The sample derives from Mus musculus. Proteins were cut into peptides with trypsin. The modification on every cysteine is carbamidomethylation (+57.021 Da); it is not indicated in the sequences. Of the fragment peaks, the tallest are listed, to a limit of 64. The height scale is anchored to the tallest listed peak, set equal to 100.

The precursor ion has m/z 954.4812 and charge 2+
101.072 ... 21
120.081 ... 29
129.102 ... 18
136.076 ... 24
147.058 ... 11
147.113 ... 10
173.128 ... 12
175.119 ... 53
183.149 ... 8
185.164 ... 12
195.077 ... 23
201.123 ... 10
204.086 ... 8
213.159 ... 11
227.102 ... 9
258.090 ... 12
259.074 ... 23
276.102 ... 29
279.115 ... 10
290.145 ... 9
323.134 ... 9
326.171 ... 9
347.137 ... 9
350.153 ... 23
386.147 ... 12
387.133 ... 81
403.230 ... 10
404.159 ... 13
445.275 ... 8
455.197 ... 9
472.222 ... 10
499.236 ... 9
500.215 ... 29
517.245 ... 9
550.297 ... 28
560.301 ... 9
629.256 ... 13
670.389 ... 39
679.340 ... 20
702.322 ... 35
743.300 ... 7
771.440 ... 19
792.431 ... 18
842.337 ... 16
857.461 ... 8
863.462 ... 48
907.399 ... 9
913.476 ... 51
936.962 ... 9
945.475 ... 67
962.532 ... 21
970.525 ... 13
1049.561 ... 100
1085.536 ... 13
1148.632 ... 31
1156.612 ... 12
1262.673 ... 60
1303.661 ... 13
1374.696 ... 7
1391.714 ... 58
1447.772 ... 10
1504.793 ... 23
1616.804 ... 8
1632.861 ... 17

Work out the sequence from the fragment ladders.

From precursor m/z 954.4812 and charge 2+, the neutral mass comes to 1906.948 Da.

From a start of water plus a proton (19.018), the y ions read from the C-terminal end:
y1 175.119: +156.101 = R
y2 290.145: +115.026 = D
y3 403.230: +113.085 = L/I
y4 550.297: +147.067 = F
y5 679.340: +129.043 = E
y6 792.431: +113.091 = L/I
y7 863.462: +71.031 = A
y8 962.532: +99.070 = V
y9 1049.561: +87.029 = S
y10 1148.632: +99.071 = V
y11 1262.673: +114.041 = N
y12 1391.714: +129.041 = E
y13 1504.793: +113.079 = L/I
y14 1632.861: +128.068 = Q
How far from the last y ion to MH+? 275.09 = a gap that fits M(+15.99) + Q (order open)

Series: b; read from: N-terminus; start: a proton (1.007):
b2 276.102: +275.095 = a gap that fits M(+15.99) + Q (order open)
b3 404.159: +128.057 = Q
b4 517.245: +113.086 = L/I

So far the sequence reads (275.095 Da)QLENVSVALEFLDR, with masses in place of the unread parts. Leu and Ile weigh the same, so both are written L.

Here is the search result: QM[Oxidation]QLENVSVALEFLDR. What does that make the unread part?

Gap 275.095 -> QM[Oxidation] (275.094)
The peptide's calculated mass is 1906.946 Da.

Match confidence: confident
Peak annotations: a1 101.072, imm(F) 120.081, y1 175.119, b2-H2O 258.090, b2-NH3 259.074, b2 276.102, y2 290.145, b3-H2O 386.147, b3-NH3 387.133, y3 403.230, b3 404.159, b4-H2O 499.236, b4-NH3 500.215, b4 517.245, y4 550.297, b5-NH3 629.256, y5 679.340, b6-NH3 743.300, y6 792.431, y7 863.462, parent-H2O++ 945.475, y8 962.532, y9 1049.561, y10 1148.632, y11 1262.673, y12-NH3 1374.696, y12 1391.714, y13 1504.793, y14 1632.861